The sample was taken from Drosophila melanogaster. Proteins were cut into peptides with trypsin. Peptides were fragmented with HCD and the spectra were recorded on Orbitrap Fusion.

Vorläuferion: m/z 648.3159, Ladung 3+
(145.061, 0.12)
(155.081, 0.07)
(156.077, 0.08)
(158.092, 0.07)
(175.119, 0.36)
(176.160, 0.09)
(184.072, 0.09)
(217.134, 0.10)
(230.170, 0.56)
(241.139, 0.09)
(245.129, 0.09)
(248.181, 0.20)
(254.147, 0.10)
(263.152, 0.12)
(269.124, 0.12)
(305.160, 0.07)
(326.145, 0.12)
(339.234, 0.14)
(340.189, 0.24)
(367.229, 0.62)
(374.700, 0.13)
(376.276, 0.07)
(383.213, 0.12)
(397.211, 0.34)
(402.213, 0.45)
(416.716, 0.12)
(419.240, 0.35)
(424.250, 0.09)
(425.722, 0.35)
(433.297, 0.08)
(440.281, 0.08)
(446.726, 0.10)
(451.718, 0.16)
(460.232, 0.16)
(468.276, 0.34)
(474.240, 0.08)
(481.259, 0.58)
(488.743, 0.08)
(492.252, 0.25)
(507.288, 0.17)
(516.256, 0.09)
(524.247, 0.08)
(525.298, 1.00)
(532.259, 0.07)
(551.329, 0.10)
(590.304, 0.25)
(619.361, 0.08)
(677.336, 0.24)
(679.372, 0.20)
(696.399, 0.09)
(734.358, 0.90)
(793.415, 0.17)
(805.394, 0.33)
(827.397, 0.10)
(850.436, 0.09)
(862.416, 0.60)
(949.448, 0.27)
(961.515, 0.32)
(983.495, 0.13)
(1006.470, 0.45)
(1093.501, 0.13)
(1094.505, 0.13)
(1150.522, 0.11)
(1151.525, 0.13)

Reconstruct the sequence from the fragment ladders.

From precursor m/z 648.3159 and charge 3+, the neutral mass comes to 1941.926 Da.

y ladder, read from the C-terminal end, beginning with water plus a proton (19.018):
y1 175.119: +156.101 = R
y3 419.240: +244.121 = a gap that may be F + P, or L/I + M (this step gives no order)
y5 590.304: +171.064 = a gap that may be G + N (this step gives no order)
y6 677.336: +87.032 = S
y7 734.358: +57.022 = G
y8 805.394: +71.036 = A
y9 862.416: +57.022 = G
y10 949.448: +87.032 = S
y11 1006.470: +57.022 = G
y12 1093.501: +87.031 = S
y13 1150.522: +57.021 = G
Step from the final y ion to the whole peptide (MH+): 792.41 = a stretch that the mass alone does not identify

b ions, from the N-terminus, starting at a proton (1.007):
b1 367.229: +366.222 = H with the terminal +229.16
b2 468.276: +101.047 = T
b3 525.298: +57.022 = G
b5 679.372: +154.074 = a gap that may be G + P (this step gives no order)
b6 793.415: +114.043 = N
b7 850.436: +57.021 = G

So far the sequence reads (tmt)-HTG[154.074 Da]NGSGSGAGS[171.064 Da][244.121 Da]R, with masses in place of the unread parts.

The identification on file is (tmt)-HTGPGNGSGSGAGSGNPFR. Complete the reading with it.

- PG: calculated 154.074, observed 154.074
- GN: calculated 171.064, observed 171.064
- PF: calculated 244.121, observed 244.121
The whole peptide comes to 1941.924 Da, against 1941.926 measured.

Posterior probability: 99%
Ions assigned:
m/z 175.119: y(1)
m/z 419.240: y(3)
m/z 590.304: y(5)
m/z 677.336: y(6)
m/z 734.358: y(7)
m/z 805.394: y(8)
m/z 862.416: y(9)
m/z 949.448: y(10)
m/z 1006.470: y(11)
m/z 1093.501: y(12)
m/z 1150.522: y(13)
m/z 367.229: b(1)
m/z 468.276: b(2)
m/z 525.298: b(3)
m/z 263.152: b(3)++
m/z 679.372: b(5)
m/z 340.189: b(5)++
m/z 793.415: b(6)
m/z 397.211: b(6)++
m/z 850.436: b(7)
m/z 425.722: b(7)++
m/z 158.092: y(1)-NH3
m/z 305.160: y(2)-NH3
m/z 402.213: y(3)-NH3
m/z 516.256: y(4)-NH3
m/z 507.288: b(3)-H2O
m/z 254.147: b(3)-H2O++
m/z 416.716: b(7)-H2O++
m/z 460.232: b(8)-H2O++
m/z 488.743: b(9)-H2O++
m/z 532.259: b(10)-H2O++
m/z 339.234: a(1)
m/z 440.281: a(2)
m/z 145.061: internal-GS
m/z 155.081: internal-GP
m/z 217.134: internal-PF-CO
m/z 245.129: internal-PF
m/z 269.124: internal-PGN
m/z 326.145: internal-GPGN
m/z 230.170: cleaved tag
m/z 1094.505: y(12) isotope
m/z 1151.525: y(13) isotope